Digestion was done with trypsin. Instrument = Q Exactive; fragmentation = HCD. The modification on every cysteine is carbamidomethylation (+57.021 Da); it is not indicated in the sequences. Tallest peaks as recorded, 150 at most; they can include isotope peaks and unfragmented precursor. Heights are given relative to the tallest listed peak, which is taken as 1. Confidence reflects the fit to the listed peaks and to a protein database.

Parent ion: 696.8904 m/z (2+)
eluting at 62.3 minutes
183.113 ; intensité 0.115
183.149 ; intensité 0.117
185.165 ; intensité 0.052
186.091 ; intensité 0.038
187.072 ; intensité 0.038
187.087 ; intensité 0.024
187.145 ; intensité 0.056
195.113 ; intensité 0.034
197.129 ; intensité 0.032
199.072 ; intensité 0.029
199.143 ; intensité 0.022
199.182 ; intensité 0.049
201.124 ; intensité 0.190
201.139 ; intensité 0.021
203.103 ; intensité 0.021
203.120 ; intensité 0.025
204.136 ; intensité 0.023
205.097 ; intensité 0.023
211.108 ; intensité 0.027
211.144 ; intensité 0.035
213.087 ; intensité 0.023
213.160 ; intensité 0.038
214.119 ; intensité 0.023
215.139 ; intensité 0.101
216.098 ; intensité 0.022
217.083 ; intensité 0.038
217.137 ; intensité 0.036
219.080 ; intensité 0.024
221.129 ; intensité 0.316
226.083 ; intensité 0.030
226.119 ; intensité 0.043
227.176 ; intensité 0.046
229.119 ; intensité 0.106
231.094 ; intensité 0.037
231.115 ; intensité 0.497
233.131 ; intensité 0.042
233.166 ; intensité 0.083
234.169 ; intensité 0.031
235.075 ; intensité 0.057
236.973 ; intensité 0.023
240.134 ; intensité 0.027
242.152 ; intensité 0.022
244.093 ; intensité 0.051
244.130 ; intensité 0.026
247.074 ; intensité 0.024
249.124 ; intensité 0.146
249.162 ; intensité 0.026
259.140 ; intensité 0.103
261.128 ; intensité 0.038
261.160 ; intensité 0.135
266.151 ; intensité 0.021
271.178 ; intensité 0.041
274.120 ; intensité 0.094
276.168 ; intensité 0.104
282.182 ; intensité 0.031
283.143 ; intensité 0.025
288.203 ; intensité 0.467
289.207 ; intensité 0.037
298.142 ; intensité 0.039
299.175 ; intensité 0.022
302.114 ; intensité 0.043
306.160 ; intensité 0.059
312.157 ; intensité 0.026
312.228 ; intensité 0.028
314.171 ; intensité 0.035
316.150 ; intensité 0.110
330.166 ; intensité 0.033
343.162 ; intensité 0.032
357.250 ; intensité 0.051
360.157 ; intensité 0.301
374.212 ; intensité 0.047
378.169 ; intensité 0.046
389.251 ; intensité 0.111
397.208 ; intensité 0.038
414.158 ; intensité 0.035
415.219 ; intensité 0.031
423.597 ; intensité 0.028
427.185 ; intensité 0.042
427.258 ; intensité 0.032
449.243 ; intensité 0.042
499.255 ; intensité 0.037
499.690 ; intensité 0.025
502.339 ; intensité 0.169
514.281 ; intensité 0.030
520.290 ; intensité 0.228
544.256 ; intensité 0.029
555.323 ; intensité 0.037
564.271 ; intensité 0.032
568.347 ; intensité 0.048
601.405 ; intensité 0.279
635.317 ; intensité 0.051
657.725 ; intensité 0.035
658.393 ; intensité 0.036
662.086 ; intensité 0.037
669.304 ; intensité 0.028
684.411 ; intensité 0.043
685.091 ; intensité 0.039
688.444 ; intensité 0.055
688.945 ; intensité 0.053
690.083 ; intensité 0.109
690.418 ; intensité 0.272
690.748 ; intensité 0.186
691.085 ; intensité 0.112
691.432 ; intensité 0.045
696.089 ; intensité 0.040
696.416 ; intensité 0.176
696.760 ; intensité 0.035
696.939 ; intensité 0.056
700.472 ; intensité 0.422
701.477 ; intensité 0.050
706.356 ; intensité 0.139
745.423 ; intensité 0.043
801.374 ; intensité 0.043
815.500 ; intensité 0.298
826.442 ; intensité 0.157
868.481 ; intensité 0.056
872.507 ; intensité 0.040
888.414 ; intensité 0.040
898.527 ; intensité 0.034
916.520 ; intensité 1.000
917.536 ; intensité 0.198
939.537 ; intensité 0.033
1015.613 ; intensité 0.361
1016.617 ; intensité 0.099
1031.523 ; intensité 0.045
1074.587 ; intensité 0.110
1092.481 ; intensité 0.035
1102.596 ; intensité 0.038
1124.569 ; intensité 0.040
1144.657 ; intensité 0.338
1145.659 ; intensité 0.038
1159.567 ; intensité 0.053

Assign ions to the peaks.
276.168 -> y2; 389.251 -> y3; 502.339 -> y4; 601.405 -> y5; 700.472 -> y6; 815.500 -> y7; 1015.613 -> y9; 1144.657 -> y10; 249.124 -> b2; 378.169 -> b3; 259.140 -> y2-NH3; 231.115 -> b2-H2O; 360.157 -> b3-H2O; 221.129 -> a2; 298.142 -> internal VTD-H2O; 312.157 -> internal TEV-H2O; 312.228 -> internal VVL; 314.171 -> internal DVV; 316.150 -> internal VTD; 330.166 -> internal TEV; 415.219 -> internal VTDV; 427.258 -> internal DVVL; 701.477 -> y6 M+1; 1016.617 -> y9 M+1; 1145.659 -> y10 M+1

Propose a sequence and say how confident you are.
FTEVTDVVLITR (0.99)

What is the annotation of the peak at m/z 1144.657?
For m/z 1144.657, the assignment is y10: the last 10 residues (EVTDVVLITR), charge 1+.

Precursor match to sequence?
Computed m/z 696.8903, giving +0.2 ppm error.

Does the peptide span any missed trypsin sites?
The peptide contains none.

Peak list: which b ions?
b2 and b3.